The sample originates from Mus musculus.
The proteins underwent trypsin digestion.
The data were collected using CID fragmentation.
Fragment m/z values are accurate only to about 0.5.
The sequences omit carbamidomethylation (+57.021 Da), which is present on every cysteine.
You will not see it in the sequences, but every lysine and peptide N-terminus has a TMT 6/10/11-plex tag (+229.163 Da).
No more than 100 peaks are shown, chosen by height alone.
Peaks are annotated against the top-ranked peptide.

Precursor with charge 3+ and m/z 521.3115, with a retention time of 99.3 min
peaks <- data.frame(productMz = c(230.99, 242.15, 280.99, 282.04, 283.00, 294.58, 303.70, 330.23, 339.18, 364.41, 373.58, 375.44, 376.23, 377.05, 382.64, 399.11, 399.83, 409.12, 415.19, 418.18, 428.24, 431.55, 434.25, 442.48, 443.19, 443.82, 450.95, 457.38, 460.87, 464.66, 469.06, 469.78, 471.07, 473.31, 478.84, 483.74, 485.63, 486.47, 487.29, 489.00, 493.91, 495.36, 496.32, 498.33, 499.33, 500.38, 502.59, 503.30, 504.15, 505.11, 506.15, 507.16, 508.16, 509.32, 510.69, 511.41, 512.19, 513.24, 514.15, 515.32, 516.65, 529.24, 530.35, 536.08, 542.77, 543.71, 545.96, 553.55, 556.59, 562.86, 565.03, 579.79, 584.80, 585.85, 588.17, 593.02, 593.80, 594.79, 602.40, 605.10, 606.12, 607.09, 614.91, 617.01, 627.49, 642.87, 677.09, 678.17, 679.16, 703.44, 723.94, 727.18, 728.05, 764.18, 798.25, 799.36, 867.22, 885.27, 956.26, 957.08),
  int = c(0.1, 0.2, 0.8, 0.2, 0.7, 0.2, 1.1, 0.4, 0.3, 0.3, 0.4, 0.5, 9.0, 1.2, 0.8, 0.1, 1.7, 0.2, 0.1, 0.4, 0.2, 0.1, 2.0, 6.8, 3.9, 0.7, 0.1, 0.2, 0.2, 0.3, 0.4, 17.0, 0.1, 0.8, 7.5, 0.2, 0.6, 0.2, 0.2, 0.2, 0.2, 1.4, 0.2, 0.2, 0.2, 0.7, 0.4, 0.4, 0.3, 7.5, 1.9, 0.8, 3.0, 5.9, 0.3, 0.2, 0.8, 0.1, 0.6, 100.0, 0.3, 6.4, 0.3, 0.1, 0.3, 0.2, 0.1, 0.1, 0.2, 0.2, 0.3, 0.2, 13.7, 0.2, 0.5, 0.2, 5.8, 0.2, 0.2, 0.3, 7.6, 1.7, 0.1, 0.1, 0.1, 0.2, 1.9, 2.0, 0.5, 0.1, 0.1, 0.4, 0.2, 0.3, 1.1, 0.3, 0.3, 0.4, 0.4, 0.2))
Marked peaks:
- y1, 376.23
- y1 iso1, 377.05
- b7-18^2+, 434.25
- b7^2+, 443.19
- b8-18^2+, 469.78
- b8^2+, 478.84
- y2, 505.11
- y2 iso1, 506.15
- precursor-18^3+, 515.32
- b9^2+, 529.24
- b10-18^2+, 584.80
- b10^2+, 593.80
- y3, 606.12
- y3 iso1, 607.09
Possible identities:
  LAEALASATEK [99%]
Elemental formula: C63[13C]8H122N14[15N]2O22 | Error: -0.1 ppm | Explained intensity: 79% | Bond coverage: 4 of 10 | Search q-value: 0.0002 | Protein: Tudor-interacting repair regulator protein (Nudt16l1, Q8VHN8) | Location: 188-198 | Taxon: Mus musculus | Neutral mass: 1560.913 Da